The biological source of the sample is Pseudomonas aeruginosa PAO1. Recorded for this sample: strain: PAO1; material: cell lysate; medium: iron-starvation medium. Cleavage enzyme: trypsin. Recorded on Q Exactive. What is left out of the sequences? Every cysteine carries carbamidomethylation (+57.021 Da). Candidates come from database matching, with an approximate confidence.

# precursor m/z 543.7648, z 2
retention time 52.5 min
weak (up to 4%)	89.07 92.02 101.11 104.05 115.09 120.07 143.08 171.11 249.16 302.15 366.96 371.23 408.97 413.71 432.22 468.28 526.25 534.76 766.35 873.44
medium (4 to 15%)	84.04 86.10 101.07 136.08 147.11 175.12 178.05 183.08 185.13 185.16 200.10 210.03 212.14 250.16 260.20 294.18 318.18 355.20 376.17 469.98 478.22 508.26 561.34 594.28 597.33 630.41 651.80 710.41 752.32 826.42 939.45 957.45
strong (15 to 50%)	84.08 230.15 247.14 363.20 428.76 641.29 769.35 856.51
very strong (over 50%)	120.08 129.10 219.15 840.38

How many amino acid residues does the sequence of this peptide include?
Residue count: 9.

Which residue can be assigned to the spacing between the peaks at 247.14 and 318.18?
Measured gap 71.04 versus residue mass 71.04: a match to alanine (A).

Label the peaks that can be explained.
y1 (175.12), y3 (363.20), y4 (478.22), y5 (641.29), y6 (769.35), y7 (840.38), y8 (939.45), b2 (247.14), b3 (318.18), y6-NH3 (752.32), y6-H2O^2 (376.17), a2 (219.15), parent-H2O^2 (534.76), internal VA (171.11), internal AQ (200.10), immonium Q-NH3 (84.04), immonium Q (101.07), immonium F (120.08), immonium Y (136.08)

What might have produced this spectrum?
1. FVAQYDSTR, 0.99

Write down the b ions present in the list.
b2 and b3.

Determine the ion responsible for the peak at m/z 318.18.
For m/z 318.18, the assignment is b3: the first 3 residues (FVA), charge 1+.